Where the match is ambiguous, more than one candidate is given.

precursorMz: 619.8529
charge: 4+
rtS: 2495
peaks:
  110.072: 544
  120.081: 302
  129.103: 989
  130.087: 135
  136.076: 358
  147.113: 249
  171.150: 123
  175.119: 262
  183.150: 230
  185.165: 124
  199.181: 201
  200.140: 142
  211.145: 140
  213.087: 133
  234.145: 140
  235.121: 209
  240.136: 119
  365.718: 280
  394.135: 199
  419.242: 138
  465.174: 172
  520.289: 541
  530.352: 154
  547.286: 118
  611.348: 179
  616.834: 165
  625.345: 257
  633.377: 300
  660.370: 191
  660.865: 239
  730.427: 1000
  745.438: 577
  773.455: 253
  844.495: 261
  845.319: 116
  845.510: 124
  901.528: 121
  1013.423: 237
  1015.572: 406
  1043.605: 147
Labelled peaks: 175.119 (y1), 419.242 (y3), 520.289 (y4), 633.377 (y5), 730.427 (y6), 365.718 (y6++), 1043.605 (y9), 530.352 (b4), 745.438 (b6), 901.528 (b8), 1015.572 (b9), 625.345 (b11++), 660.865 (b12++), 616.834 (b11-NH3++), 183.150 (PL-CO internal), 211.145 (PL internal), 235.121 (PH internal), 110.072 (imm H), 120.081 (imm F)
Peptide: RIIFTNVGNPHALGQKPLTFPR
Confidence in the match: 99%
PTMs: none
Elemental formula: C114H182N34O28
Explained intensity: 57%
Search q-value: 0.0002

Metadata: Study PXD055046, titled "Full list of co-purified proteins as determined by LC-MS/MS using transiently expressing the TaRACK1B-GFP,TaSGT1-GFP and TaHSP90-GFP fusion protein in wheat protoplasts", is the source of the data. Source organism: Triticum aestivum. Protoplasts harvested 16 h after transfection, lysed, immunoprecipitated on beads, glycine elution; SDS lysis, overnight trypsin digestion, C18 desalting; nanoLC (Easy nLC) Q Exactive LC-MS/MS, data-dependent acquisition. Conditions of this sample: material: protoplasts; genotype: transient expression of TaSGT1-GFP; treatment: bait TaSGT1-GFP; time: 16 h after transfection; extract: immunoprecipitation eluate. The peptides come from proteins digested with trypsin. MS2 fragmentation method: HCD.